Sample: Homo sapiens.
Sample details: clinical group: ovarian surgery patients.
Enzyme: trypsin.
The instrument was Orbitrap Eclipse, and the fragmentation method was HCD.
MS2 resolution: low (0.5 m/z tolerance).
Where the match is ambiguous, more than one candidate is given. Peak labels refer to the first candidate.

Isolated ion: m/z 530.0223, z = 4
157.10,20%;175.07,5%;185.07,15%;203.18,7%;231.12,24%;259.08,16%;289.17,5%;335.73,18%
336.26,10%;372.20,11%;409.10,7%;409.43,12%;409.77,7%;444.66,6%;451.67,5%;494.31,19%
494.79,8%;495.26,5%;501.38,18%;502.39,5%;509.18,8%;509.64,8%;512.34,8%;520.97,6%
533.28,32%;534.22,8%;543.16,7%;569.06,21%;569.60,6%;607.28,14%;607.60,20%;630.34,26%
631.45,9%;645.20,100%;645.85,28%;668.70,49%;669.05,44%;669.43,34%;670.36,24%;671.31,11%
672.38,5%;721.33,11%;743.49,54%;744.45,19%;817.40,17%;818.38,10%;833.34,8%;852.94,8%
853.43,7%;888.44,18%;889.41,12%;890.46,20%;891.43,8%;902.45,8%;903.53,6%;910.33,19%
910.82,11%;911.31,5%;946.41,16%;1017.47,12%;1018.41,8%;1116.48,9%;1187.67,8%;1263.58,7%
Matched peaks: y1 +R at 175.07, y4 +FNP at 533.28, y5++ +H at 335.73, y6 +F at 817.40, y6++ at 409.43, y7 +A at 888.44, y7++ at 444.66, y8++ +V at 494.31, y14++ at 852.94, y14+++ at 569.06, y15++ +D at 910.33, y15+++ at 607.60, y16+++ +L at 645.20, y17+++ +A at 668.70, b2 +IA at 185.07, a2 or y1-H2O at 157.10, y4 isotope at 534.22, y6 isotope at 818.38, y7 isotope at 889.41
Peptide call: IALDFQRGNDVAFHFNPR, probability 99%
Modifications: none
Monoisotopic mass: 2116.0603 Da
Explained intensity: 41%
Cleavages seen: 10 of 17
Protein's organism: Homo sapiens
Neutral mass: 2116.060 Da